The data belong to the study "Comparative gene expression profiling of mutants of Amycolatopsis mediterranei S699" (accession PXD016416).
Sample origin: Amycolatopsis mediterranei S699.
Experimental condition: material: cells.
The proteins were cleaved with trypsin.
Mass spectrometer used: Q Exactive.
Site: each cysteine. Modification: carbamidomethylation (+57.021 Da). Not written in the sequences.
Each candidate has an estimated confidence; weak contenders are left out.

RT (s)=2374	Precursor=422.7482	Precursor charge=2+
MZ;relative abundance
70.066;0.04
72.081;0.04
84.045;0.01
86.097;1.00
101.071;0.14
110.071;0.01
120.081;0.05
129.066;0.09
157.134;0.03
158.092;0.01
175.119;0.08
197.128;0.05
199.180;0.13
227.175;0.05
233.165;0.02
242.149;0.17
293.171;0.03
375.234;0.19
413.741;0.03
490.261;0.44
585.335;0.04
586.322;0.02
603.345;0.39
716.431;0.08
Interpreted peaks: y1+ 175.12 | y3+ 375.23 | y4+ 490.26 | y5+ 603.35 | y6+ 716.43 | b2+ 129.07 | b3+ 242.15 | y1-NH3+ 158.09 | y5-H2O+ 585.34 | y5-NH3+ 586.32 | y5-H2O++ 293.17 | a2+ 101.07 | p-H2O++ 413.74 | int. LL-CO 199.18 | int. LL 227.18 | Imm-L/I 86.10
Possible sequences:
- GALLDSLR (confidence 0.99)
Calculated monoisotopic mass: 843.4814 Da | Mass error: +0.5 ppm | Explained intensity: 92% | Backbone bonds with an ion: 5 of 7 | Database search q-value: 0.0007 | Protein match: YbaB/EbfC DNA-binding family protein (RAM_26665, A0A9R0P059) | Position in protein: 119-126 | Taxon: Amycolatopsis mediterranei | Measured neutral mass: 843.482 Da | Residues the ladder does not order: G1-A2, S6-L7